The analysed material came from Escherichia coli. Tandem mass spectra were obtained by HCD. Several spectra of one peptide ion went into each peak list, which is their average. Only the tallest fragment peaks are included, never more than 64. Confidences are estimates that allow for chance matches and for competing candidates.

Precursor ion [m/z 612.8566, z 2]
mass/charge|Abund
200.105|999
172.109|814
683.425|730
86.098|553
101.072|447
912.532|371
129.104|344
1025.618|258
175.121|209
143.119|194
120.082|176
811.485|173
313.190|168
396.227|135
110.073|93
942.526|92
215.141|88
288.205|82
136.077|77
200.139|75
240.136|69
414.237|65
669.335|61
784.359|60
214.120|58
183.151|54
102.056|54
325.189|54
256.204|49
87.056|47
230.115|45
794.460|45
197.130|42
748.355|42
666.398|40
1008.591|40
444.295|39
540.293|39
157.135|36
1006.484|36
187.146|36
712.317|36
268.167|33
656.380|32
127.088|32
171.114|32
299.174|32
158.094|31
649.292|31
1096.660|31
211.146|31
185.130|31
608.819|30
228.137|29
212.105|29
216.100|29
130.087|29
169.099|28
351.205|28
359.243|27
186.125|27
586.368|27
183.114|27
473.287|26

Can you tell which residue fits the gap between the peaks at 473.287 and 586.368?
The gap equals 113.081 and corresponds to leucine or isoleucine (L/I), which has a residue mass of 113.084.

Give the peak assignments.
{"175.121": "y1", "288.205": "y2", "359.243": "y3", "473.287": "y4", "586.368": "y5", "683.425": "y6", "811.485": "y7", "912.532": "y8", "1025.618": "y9", "1096.660": "y10", "200.105": "b2", "313.190": "b3", "414.237": "b4", "158.094": "y1-NH3", "666.398": "y6-NH3", "794.460": "y7-NH3", "1008.591": "y9-NH3", "396.227": "b4-H2O", "101.072": "a1", "172.109": "a2", "157.135": "internal-AL-CO", "183.151": "internal-PL-CO", "185.130": "internal-AL", "187.146": "internal-LT-CO", "197.130": "internal-LT-H2O", "200.139": "internal-LN-CO", "211.146": "internal-PL", "212.105": "internal-TQ-H2O", "215.141": "internal-LT", "228.137": "internal-LN", "230.115": "internal-TQ", "299.174": "internal-LNA", "325.189": "internal-PLN", "86.098": "immonium L/I", "87.056": "immonium N"}

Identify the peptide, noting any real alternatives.
[+57.0215]-AALTQPLNALR (99%)

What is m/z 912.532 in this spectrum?
m/z 912.532 represents y8, namely the last 8 residues (TQPLNALR), charge 1+.

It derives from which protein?
Bifunctional protein PutA (putA, P09546), residues 1137 to 1147.